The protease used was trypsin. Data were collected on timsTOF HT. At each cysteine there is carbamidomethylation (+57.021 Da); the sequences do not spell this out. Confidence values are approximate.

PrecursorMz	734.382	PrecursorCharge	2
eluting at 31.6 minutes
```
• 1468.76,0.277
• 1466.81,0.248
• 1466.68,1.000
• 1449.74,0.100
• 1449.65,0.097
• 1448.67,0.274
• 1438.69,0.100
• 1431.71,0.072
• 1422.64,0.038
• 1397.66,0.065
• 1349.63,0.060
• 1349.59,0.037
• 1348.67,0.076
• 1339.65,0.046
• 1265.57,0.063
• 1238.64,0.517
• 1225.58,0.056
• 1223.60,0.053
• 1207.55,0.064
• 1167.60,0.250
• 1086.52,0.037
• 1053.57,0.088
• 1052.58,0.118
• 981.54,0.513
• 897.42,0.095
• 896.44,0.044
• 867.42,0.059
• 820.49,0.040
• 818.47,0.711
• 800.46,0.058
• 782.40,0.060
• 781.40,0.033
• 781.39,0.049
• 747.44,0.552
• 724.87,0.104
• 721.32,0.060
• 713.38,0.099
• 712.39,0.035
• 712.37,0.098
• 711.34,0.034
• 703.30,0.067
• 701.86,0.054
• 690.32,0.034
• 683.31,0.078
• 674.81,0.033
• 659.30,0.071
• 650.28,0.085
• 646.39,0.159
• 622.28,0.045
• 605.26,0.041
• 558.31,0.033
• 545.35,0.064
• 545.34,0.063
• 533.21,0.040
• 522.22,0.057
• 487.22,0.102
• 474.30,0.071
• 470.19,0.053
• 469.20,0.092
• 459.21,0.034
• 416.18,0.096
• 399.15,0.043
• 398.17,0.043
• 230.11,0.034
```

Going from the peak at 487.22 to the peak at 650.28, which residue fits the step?
Here the gap is 163.06, a match for tyrosine (Y) with its residue mass of 163.06.

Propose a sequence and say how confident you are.
TQADAYATTASVIR (secure)

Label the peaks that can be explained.
474.30 -> y4; 545.34 -> y5; 646.39 -> y6; 747.44 -> y7; 818.47 -> y8; 981.54 -> y9; 1052.58 -> y10; 1167.60 -> y11; 1238.64 -> y12; 230.11 -> b2; 416.18 -> b4; 487.22 -> b5; 650.28 -> b6; 721.32 -> b7; 800.46 -> y8-H2O; 1348.67 -> y13-H2O; 398.17 -> b4-H2O; 399.15 -> b4-NH3; 469.20 -> b5-H2O; 470.19 -> b5-NH3; 703.30 -> b7-H2O; 622.28 -> a6

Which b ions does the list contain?
b2, b4, b5, b6 and b7.

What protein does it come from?
Putative auto-transporter adhesin head GIN domain-containing protein (D1632_05585, A0A3M7LCZ9), residues 258 to 271.